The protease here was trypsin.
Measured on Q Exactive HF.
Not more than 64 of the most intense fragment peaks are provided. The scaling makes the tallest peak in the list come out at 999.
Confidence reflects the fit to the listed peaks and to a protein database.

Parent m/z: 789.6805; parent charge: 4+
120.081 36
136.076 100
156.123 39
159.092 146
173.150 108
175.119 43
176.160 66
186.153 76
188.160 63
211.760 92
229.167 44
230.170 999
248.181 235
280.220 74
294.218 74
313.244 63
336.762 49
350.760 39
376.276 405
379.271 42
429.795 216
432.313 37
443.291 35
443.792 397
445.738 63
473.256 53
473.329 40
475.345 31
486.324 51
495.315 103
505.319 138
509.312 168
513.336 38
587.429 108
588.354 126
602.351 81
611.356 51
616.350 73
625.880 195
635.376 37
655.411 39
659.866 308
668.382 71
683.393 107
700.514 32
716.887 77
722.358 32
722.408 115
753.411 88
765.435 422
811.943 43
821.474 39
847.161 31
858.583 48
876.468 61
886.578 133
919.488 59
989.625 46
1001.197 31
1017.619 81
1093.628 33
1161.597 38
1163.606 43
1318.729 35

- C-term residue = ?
  K = lysine.

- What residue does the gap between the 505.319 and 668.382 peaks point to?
  The residue matching the gap of 163.063 is tyrosine (Y), residue mass 163.063.

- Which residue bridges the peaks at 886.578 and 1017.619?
  It works out to 131.041, which fits methionine (M) (residue mass 131.040).

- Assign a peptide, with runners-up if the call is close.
  [TMT6plex]-K[TMT6plex]LGEMWN[Deamidated]NTAADDK[TMT6plex]QPYEK[TMT6plex] (98%)

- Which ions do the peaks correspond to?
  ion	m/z
intact tag	230.17
y4	765.44
y1	376.28
b4++	443.79
b7++	659.87
y6++	625.88
b5++	509.31
immonium W	159.09
y2	505.32
b4	886.58
b1	587.43
y7++	683.39
immonium Y	136.08
b6++	602.35
b5	1017.62
b8++	716.89
b1++	294.22
y3	668.38
y5-NH3	876.47
y12++	919.49
int K[TMT6plex]Q	486.32
a4	858.58
a5	989.63
y10++	811.94
b3++	379.27
b2++	350.76
b7	1318.73
b2	700.51

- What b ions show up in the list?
  b1, b2, b3, b4, b5, b6, b7 and b8.

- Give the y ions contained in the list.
  y1, y2, y3, y4, y6, y7, y10 and y12.

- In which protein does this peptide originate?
  High mobility group protein B1 (Hmgb1, P63158), residues 128 to 146.

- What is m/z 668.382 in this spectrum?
  The peak at m/z 668.382 is the ion y3, which here means the last 3 residues (YEK), charge 1+.